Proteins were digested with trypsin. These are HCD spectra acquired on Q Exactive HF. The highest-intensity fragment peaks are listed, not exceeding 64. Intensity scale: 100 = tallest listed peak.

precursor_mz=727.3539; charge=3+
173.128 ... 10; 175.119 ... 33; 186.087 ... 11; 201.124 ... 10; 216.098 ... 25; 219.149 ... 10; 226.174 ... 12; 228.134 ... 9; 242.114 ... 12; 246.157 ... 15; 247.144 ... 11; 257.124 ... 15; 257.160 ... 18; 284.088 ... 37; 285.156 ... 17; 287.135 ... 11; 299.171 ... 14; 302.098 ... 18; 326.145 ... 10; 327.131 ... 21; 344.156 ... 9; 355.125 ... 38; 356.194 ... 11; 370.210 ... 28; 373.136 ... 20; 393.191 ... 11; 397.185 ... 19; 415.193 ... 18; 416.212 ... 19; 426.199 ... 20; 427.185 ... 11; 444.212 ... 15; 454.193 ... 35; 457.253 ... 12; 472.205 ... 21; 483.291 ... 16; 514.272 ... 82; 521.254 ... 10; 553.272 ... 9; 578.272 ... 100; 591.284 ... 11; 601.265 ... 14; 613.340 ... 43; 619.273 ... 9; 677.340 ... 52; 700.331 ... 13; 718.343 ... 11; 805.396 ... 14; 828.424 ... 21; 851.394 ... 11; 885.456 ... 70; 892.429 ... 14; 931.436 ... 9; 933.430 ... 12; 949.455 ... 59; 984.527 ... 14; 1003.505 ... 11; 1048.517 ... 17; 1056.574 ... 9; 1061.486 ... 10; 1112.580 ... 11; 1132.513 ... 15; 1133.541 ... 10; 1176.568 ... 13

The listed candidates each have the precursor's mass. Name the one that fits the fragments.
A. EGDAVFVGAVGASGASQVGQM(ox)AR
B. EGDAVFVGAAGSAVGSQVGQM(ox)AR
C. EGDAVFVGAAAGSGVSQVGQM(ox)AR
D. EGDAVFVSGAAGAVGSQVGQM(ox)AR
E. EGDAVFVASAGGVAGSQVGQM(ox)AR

EGDAVFVSGAAGAVGSQVGQM(ox)AR, labeled D. Matched b and y ions: 13 for A, 17 for B, 15 for C, 19 for D and 16 for E.

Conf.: high
Assigned peaks:
175.119 y1
186.087 int(GQ)
216.098 int(SQ)
219.149 int(VF-CO)
228.134 int(QV)
246.157 y2
247.144 int(VF)
257.124 int(GAAG)
284.088 b3-H2O
285.156 int(QVG)
287.135 int(SGAA)
299.171 int(AGAV)
302.098 b3
355.125 b4-H2O
373.136 b4
393.191 y3
444.212 a5
454.193 b5-H2O
457.253 y4-CH4SO
472.205 b5
514.272 y5-CH4SO
521.254 y4
578.272 y5
601.265 b6-H2O
613.340 y6-CH4SO
619.273 b6
677.340 y6
700.331 b7-H2O
718.343 b7
805.396 y7
885.456 y9-CH4SO
892.429 y8
931.436 y9-H2O
933.430 b10
949.455 y9
984.527 y10-CH4SO
1048.517 y10
1061.486 b12
1112.580 y12-CH4SO
1132.513 b13
1176.568 y12